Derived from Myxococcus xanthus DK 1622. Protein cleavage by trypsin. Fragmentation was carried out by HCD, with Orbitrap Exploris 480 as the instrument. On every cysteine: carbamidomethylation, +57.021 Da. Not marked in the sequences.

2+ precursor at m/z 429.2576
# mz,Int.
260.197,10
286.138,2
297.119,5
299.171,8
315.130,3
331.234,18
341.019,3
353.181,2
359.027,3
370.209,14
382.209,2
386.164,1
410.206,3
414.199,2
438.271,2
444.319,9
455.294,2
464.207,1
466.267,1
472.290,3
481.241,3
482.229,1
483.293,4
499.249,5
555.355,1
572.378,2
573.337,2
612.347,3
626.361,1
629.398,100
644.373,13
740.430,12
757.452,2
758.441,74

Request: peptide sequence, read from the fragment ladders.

The precursor is at m/z 429.2576, its charge is 2+, and its neutral mass is 856.501 Da.

The y-ion series, read from the C-terminus, with a start of 19.018 (water plus a proton):
y2 260.197: +241.179 = a gap consistent with K + L/I
y3 331.234: +71.037 = A
y4 444.319: +113.085 = L/I
y5 572.378: +128.059 = Q
y6 629.398: +57.020 = G
y7 758.441: +129.043 = E
Step from the last y ion to MH+: 99.07 = V

b series, N-terminal residue first, counted from a proton (1.007):
b? 286.138: +285.131 = a gap consistent with E + R, or V + W
b? 414.199: +128.061 = Q

Partial sequence: VEGQLA(241.179 Da). L = Leu or Ile.

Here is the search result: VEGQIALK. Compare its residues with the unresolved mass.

The gap of 241.179 is LK, calculated 241.179.
Total: 856.502 Da calculated, 856.501 Da from the precursor.

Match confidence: 99%
Assignments:
| m/z | ion |
|---|---|
| 260.20 | y2+ |
| 286.14 | b3+ |
| 297.12 | internal EGQ-H2O |
| 299.17 | internal GQI |
| 315.13 | internal EGQ |
| 331.23 | y3+ |
| 370.21 | internal GQIA |
| 414.20 | b4+ |
| 444.32 | y4+ |
| 555.36 | y5-NH3+ |
| 572.38 | y5+ |
| 629.40 | y6+ |
| 740.43 | y7-H2O+ |
| 758.44 | y7+ |